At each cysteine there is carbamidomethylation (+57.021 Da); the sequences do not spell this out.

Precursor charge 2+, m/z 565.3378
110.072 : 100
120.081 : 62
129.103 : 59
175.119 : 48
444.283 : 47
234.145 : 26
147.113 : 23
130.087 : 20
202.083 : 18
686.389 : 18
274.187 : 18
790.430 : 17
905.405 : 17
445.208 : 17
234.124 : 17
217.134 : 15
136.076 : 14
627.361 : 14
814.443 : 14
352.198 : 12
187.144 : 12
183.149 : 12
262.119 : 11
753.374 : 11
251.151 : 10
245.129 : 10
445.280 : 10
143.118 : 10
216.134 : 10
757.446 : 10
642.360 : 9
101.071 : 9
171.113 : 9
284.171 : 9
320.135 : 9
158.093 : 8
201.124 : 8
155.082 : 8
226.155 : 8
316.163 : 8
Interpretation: KPFAEIPLSK
Conf.: almost certain
Calculated mass: 1128.6543 Da
Explained intensity: 39%
Bonds covered: 5 of 9
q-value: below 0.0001
From protein: Fatty acid synthase subunit alpha (cel-1, V5IMT9)
Protein positions: 158-167
Neutral mass: 1128.661 Da
Stretches of unproven order: K1-P2, A4-I6, P7-L8
Peak identities: imm F at 120.081, y1-H2O at 129.103, y1-NH3 at 130.087, y1 at 147.113, y2-H2O at 216.134, b2 at 226.155, y2 at 234.145, y4 at 444.283, int PFAE at 445.208, b6 at 686.389, y7 at 757.446

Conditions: Sample: Neurospora crassa. Conditions of this sample: strain: FGSC 2489; genotype: wild type; medium: Vogel's salts, pre-grown on 2% sucrose; treatment: D-galacturonic acid + L-rhamnose; dose: 1 mM each; time: 2 minute. The protease here was trypsin. Spectra were acquired on Q Exactive.